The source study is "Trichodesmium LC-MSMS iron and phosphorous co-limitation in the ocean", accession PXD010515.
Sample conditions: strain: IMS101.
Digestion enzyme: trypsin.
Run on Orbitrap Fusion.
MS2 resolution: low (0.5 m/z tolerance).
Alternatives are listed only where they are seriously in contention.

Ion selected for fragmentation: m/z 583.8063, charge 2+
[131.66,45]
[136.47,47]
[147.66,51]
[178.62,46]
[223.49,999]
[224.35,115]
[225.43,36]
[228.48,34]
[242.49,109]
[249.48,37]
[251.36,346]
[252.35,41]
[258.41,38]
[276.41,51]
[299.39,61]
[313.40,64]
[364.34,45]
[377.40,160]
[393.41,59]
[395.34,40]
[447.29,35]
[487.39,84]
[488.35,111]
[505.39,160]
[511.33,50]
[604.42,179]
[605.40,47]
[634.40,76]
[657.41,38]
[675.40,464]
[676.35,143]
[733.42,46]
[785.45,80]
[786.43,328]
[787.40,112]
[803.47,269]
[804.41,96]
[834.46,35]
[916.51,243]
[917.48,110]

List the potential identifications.
SYLQAVQTEK, probability 0.99

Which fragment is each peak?
223.49 a2
251.36 b2
276.41 y2
364.34 b3
377.40 y3
487.39 y4-H2O
488.35 y4-NH3
505.39 y4
604.42 y5
605.40 y5+i
634.40 a6
657.41 y6-H2O
675.40 y6
676.35 y6+i
785.45 y7-H2O
786.43 y7-NH3
787.40 y7-NH3+i
803.47 y7
804.41 y7+i
916.51 y8
917.48 y8+i

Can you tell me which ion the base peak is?
m/z 223.49 represents a2, namely the first 2 residues (SY), charge 1+, minus CO.